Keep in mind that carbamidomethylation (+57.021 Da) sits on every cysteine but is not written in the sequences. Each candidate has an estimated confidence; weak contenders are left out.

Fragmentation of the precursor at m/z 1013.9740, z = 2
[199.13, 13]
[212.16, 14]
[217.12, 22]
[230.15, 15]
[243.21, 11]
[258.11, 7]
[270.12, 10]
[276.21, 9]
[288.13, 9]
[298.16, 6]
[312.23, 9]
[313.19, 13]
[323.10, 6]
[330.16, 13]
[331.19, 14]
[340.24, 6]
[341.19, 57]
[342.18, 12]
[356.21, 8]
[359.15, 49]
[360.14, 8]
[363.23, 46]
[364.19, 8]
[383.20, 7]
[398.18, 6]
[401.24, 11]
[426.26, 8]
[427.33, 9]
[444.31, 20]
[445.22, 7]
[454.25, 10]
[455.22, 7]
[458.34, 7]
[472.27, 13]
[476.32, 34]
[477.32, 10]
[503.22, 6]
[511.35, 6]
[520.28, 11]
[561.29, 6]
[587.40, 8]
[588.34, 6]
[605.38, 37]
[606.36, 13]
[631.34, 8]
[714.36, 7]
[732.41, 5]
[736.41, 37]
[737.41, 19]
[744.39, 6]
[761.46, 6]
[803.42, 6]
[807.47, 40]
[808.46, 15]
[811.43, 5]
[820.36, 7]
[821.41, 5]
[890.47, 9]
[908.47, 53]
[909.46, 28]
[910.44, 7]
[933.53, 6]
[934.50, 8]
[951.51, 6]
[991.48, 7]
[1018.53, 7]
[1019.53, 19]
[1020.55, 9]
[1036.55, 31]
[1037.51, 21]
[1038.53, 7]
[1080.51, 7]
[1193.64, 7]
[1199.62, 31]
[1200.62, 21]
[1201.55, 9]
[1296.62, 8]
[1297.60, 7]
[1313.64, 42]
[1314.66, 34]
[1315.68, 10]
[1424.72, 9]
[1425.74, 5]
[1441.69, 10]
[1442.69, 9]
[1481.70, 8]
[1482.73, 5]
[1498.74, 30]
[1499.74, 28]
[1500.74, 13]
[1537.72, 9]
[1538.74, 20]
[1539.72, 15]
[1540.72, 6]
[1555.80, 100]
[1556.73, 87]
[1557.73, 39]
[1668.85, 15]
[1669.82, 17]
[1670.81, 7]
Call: AASEIGGQNYQTAMELSEK
Certainty: 0.99
Mods: none; Theoretical neutral mass: 2025.9313 Da; Cleavages seen: 15 of 18; Residues whose order the peaks leave open: A1-S3, E18-K19
Fragment annotation: [(276.21, "y(2)"), (363.23, "y(3)"), (476.32, "y(4)"), (605.38, "y(5)"), (736.41, "y(6)"), (807.47, "y(7)"), (908.47, "y(8)"), (1036.55, "y(9)"), (1199.62, "y(10)"), (1313.64, "y(11)"), (1441.69, "y(12)"), (1498.74, "y(13)"), (1555.80, "y(14)"), (1668.85, "y(15)"), (230.15, "b(3)"), (359.15, "b(4)"), (472.27, "b(5)"), (714.36, "b(8)"), (991.48, "b(10)"), (258.11, "y(2)-H2O"), (458.34, "y(4)-H2O"), (587.40, "y(5)-H2O"), (1018.53, "y(9)-H2O"), (1019.53, "y(9)-NH3"), (1296.62, "y(11)-NH3"), (1424.72, "y(12)-NH3"), (1481.70, "y(13)-NH3"), (1537.72, "y(14)-H2O"), (1538.74, "y(14)-NH3"), (212.16, "b(3)-H2O"), (341.19, "b(4)-H2O"), (454.25, "b(5)-H2O"), (511.35, "b(6)-H2O"), (811.43, "b(9)-NH3"), (331.19, "a(4)"), (444.31, "a(5)"), (890.47, "y(8)-H2O or y(16)-H2O++"), (360.14, "b(4) isotope"), (364.19, "y(3) isotope"), (477.32, "y(4) isotope"), (606.36, "y(5) isotope"), (737.41, "y(6) isotope"), (808.46, "y(7) isotope"), (909.46, "y(8) isotope"), (1020.55, "y(9)-NH3 isotope"), (1037.51, "y(9) isotope"), (1200.62, "y(10) isotope"), (1297.60, "y(11)-NH3 isotope"), (1314.66, "y(11) isotope"), (1425.74, "y(12)-NH3 isotope"), (1442.69, "y(12) isotope"), (1482.73, "y(13)-NH3 isotope"), (1499.74, "y(13) isotope"), (1539.72, "y(14)-NH3 isotope"), (1556.73, "y(14) isotope"), (1669.82, "y(15) isotope")]

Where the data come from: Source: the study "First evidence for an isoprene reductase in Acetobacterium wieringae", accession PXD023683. Sample conditions: organism: enrichment culture (Acetobacterium wieringae and Comamonas sp.); material: cells; medium: H2/bicarbonate minimal medium; treatment: isoprene; time: 10 days. The proteins had been digested by trypsin. Acquired on Orbitrap Fusion Lumos with HCD. Fragment m/z values are accurate only to about 0.5.